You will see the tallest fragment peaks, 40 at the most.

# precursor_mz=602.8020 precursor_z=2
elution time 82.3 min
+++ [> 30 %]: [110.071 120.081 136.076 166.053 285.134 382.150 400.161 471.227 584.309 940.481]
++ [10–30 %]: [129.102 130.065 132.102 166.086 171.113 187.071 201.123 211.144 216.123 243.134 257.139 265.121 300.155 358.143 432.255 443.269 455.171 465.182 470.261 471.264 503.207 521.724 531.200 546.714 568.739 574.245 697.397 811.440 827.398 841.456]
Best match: IPMELINEVM[Oxidation] (0.99)
Bond coverage: 7 of 9
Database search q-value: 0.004
Species: Homo sapiens
Observed mass: 1203.589 Da
Order not shown by the fragments: I1-P2, M3-E4
Matched peaks: {"y1": 166.053, "y2-64": 201.123, "b2": 211.144, "y2": 265.121, "int PME": 358.143, "int ELIN": 470.261, "b4": 471.227, "b5": 584.309, "b6": 697.397, "b7": 811.440, "b8": 940.481}

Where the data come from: Origin (species): Homo sapiens. Data were acquired on peptides that had not been treated with a protease. The measurements used Orbitrap Fusion Lumos as the mass spectrometer and HCD for fragmentation.